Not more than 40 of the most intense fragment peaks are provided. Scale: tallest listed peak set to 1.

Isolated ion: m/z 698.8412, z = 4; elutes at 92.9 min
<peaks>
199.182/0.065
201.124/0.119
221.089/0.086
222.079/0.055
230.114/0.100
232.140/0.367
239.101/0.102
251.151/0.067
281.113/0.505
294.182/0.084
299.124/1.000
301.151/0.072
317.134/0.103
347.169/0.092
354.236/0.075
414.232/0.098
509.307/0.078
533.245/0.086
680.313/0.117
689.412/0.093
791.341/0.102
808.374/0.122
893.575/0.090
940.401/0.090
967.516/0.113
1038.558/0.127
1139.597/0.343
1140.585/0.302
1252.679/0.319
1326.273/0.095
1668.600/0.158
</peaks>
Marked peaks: 232.140 is y2 +GR; 347.169 is y3 +D; 533.245 is y4 +W; 680.313 is y5 +F; 808.374 is y6 +Q; 791.341 is y6-NH3
Ranked matches: {"NPHLLSSPTVYNSVFNDVQFWDGR": 0.60}

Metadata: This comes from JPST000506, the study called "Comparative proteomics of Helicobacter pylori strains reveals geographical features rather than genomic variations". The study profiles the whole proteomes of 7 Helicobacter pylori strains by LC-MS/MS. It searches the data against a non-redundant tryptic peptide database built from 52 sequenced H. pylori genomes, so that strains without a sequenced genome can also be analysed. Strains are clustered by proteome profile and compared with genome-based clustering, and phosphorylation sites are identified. Sample details: organism: Helicobacter pylori. The enzyme used for digestion was trypsin.